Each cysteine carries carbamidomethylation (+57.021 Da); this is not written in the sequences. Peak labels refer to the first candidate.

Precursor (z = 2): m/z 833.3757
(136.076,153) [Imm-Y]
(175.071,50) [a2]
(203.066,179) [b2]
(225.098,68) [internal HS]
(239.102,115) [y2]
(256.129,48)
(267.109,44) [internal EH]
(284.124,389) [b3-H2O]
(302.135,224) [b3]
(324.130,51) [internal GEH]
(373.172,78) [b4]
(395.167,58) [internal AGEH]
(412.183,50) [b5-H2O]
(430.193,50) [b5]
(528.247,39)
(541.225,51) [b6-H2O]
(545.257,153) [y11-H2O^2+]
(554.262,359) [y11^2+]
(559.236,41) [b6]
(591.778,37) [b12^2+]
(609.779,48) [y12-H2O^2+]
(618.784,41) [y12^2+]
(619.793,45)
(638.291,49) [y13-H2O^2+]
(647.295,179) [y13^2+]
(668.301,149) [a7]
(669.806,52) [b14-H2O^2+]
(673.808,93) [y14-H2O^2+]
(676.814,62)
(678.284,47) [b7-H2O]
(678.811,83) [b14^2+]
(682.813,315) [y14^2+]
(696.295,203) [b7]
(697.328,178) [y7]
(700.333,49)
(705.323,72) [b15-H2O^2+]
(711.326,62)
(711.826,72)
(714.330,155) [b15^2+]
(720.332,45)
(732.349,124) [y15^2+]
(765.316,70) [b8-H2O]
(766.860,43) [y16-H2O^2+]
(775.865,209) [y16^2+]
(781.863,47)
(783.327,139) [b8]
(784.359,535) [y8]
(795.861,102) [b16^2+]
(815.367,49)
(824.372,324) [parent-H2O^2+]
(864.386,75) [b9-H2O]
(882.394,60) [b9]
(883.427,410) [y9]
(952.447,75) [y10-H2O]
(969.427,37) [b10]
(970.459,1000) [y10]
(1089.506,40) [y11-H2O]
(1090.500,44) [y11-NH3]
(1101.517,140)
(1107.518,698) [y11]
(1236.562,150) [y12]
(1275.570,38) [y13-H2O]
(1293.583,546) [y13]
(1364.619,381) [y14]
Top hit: DSVAGEHSVSGRSSAYG
Confidence: 0.99
PTMs: none
Calculated monoisotopic mass: 1664.7390 Da
Precursor error: -1.3 ppm
Backbone bonds with an ion: 14 of 16
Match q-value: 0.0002
Residues whose order the peaks leave open: G11-R12

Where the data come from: The protein sample was treated with Asp-N for digestion. For these measurements the instrument was Orbitrap Exploris 480 and fragmentation was done by HCD.